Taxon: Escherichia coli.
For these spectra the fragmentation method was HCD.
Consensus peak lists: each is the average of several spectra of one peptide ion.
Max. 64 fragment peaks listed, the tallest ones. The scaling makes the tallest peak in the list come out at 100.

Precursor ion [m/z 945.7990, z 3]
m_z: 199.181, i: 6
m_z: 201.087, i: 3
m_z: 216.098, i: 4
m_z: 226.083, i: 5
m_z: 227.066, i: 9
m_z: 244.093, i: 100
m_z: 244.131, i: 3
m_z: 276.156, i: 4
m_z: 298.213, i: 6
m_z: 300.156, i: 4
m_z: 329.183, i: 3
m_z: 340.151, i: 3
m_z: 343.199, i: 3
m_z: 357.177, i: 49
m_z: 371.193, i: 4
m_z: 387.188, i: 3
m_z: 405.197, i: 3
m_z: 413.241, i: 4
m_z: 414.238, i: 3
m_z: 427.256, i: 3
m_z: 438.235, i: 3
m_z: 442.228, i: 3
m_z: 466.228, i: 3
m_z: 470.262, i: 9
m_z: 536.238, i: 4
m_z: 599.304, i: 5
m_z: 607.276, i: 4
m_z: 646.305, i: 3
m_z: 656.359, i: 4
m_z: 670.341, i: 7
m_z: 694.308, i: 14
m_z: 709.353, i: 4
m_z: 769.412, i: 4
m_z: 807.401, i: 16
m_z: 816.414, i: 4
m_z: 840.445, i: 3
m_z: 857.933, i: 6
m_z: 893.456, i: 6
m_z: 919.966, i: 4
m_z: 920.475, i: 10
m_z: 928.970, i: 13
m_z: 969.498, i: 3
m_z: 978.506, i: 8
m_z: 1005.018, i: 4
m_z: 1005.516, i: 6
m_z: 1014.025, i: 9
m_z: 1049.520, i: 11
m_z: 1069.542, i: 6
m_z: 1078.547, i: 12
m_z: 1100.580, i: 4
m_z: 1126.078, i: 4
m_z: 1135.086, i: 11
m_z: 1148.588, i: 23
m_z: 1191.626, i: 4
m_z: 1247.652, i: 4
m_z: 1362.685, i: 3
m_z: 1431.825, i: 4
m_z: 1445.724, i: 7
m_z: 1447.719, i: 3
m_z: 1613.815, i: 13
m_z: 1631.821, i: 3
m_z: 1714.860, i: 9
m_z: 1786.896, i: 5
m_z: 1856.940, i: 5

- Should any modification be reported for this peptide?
  Yes, a diglycine remnant of ubiquitin on S11.

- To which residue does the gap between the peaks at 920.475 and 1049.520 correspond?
  For a gap of 129.045, the match is glutamate (E), with residue mass 129.043.

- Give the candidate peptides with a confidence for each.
  DQIIEAVAAMS(gg)VMDVVELISAMEEK 99%

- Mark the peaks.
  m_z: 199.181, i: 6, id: none
m_z: 201.087, i: 3, id: int(EA)
m_z: 216.098, i: 4, id: a2
m_z: 226.083, i: 5, id: b2-H2O
m_z: 227.066, i: 9, id: b2-NH3
m_z: 244.093, i: 100, id: b2
m_z: 244.131, i: 3, id: none
m_z: 276.156, i: 4, id: y2
m_z: 298.213, i: 6, id: none
m_z: 300.156, i: 4, id: int(EAV)
m_z: 329.183, i: 3, id: a3
m_z: 340.151, i: 3, id: b3-NH3
m_z: 343.199, i: 3, id: none
m_z: 357.177, i: 49, id: b3
m_z: 371.193, i: 4, id: int(EAVA)
m_z: 387.188, i: 3, id: y3-H2O
m_z: 405.197, i: 3, id: y3
m_z: 413.241, i: 4, id: int(IEAV)
m_z: 414.238, i: 3, id: none
m_z: 427.256, i: 3, id: int(IIEA)
m_z: 438.235, i: 3, id: none
m_z: 442.228, i: 3, id: none
m_z: 466.228, i: 3, id: none
m_z: 470.262, i: 9, id: b4
m_z: 536.238, i: 4, id: y4
m_z: 599.304, i: 5, id: b5
m_z: 607.276, i: 4, id: y5
m_z: 646.305, i: 3, id: none
m_z: 656.359, i: 4, id: none
m_z: 670.341, i: 7, id: b6
m_z: 694.308, i: 14, id: y6
m_z: 709.353, i: 4, id: none
m_z: 769.412, i: 4, id: b7
m_z: 807.401, i: 16, id: none
m_z: 816.414, i: 4, id: none
m_z: 840.445, i: 3, id: b8
m_z: 857.933, i: 6, id: none
m_z: 893.456, i: 6, id: none
m_z: 919.966, i: 4, id: none
m_z: 920.475, i: 10, id: y8
m_z: 928.970, i: 13, id: none
m_z: 969.498, i: 3, id: none
m_z: 978.506, i: 8, id: none
m_z: 1005.018, i: 4, id: none
m_z: 1005.516, i: 6, id: none
m_z: 1014.025, i: 9, id: none
m_z: 1049.520, i: 11, id: y9
m_z: 1069.542, i: 6, id: none
m_z: 1078.547, i: 12, id: none
m_z: 1100.580, i: 4, id: none
m_z: 1126.078, i: 4, id: none
m_z: 1135.086, i: 11, id: none
m_z: 1148.588, i: 23, id: y10
m_z: 1191.626, i: 4, id: none
m_z: 1247.652, i: 4, id: y11
m_z: 1362.685, i: 3, id: y12
m_z: 1431.825, i: 4, id: none
m_z: 1445.724, i: 7, id: none
m_z: 1447.719, i: 3, id: none
m_z: 1613.815, i: 13, id: none
m_z: 1631.821, i: 3, id: none
m_z: 1714.860, i: 9, id: none
m_z: 1786.896, i: 5, id: none
m_z: 1856.940, i: 5, id: none

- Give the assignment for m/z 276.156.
  The peak at m/z 276.156 is assigned to y2, which represents the last 2 residues (EK), charge 1+.

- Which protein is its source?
  Large ribosomal subunit protein bL12 (rplL, P0A7K2), residues 6 to 30.

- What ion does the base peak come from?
  That's b2 at m/z 244.093, in other words the first 2 residues (DQ), charge 1+.